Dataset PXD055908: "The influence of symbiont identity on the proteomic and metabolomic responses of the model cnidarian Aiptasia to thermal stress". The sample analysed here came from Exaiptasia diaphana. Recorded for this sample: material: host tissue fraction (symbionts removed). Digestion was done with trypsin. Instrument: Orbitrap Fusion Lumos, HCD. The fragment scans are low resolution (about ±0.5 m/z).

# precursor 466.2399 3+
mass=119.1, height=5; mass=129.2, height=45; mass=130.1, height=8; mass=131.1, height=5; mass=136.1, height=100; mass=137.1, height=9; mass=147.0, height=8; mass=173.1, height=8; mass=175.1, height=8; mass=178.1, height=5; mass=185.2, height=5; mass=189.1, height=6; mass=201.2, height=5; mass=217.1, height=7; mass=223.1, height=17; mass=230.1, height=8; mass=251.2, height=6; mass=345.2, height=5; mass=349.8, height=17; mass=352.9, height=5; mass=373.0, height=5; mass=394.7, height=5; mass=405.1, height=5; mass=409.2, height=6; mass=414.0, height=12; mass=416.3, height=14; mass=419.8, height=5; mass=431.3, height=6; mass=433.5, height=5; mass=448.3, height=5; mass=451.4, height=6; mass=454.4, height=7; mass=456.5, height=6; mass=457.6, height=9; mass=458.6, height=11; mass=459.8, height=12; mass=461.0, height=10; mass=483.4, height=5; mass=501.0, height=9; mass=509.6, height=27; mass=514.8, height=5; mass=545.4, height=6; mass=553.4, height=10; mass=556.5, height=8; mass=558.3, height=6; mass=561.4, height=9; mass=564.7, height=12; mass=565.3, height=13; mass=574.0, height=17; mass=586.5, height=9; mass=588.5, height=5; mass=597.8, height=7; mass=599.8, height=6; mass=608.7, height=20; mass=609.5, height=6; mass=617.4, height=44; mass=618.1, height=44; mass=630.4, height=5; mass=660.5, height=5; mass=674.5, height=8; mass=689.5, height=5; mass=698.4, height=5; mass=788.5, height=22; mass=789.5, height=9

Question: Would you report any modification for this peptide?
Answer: Modifications to report: none.

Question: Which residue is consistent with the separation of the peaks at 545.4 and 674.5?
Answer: The separation is 129.1, consistent with glutamate (E) at residue mass 129.0.

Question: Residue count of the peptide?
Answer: Residues: 11.

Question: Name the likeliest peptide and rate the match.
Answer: YSETKNEELRK
Chance of being right: 99%

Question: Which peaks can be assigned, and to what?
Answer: 129.2 is y1-H2O | 136.1 is imm. Y | 147.0 is y1 | 223.1 is a2 | 251.2 is b2 | 394.7 is y6²⁺ | 416.3 is y3 | 458.6 is y7²⁺ | 509.6 is y8²⁺ | 545.4 is y4 | 574.0 is y9²⁺ | 617.4 is y10²⁺ | 674.5 is y5 | 788.5 is y6 | 789.5 is y6 13C